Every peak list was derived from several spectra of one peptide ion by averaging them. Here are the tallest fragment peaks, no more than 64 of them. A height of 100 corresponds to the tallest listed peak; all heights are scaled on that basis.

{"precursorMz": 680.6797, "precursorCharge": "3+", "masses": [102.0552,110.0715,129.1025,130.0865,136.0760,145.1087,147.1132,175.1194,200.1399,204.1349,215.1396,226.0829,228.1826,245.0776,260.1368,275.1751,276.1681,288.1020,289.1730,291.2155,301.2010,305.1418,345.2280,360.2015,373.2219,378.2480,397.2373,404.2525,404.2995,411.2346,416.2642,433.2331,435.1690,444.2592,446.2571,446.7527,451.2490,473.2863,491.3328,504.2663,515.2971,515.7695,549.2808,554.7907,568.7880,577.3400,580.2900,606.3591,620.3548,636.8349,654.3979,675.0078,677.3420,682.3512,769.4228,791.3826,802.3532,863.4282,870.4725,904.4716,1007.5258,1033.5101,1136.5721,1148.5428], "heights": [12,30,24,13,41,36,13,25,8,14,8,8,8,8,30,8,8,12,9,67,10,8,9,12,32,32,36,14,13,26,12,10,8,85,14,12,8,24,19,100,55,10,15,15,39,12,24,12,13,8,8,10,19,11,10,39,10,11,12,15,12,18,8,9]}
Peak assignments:
mz,ion
175.1194,y1
276.1681,y2
549.2808,y4
677.3420,y5
791.3826,y6
904.4716,y7
1033.5101,y8
1148.5428,y9
305.1418,b1
577.3400,b2
289.1730,b2++
411.2346,b4++
446.7527,b5++
1007.5258,b6
504.2663,b6++
1136.5721,b7
568.7880,b7++
682.3512,b9++
675.0078,parent-NH3+++
102.0552,imm. E
145.1087,tag ion
Interpretation: (+144.10)-C(+57.02)K(+144.10)PFADELNQC(+57.02)LTR
Chance of being right: 0.99
Alternative assignments: none
Calculated mass: 2039.0172 Da
Explained intensity: 35%
Order taken from the database: P3-F4, C11-L12

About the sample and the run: The sample analysed here came from Plasmodium falciparum. The data were collected using HCD fragmentation.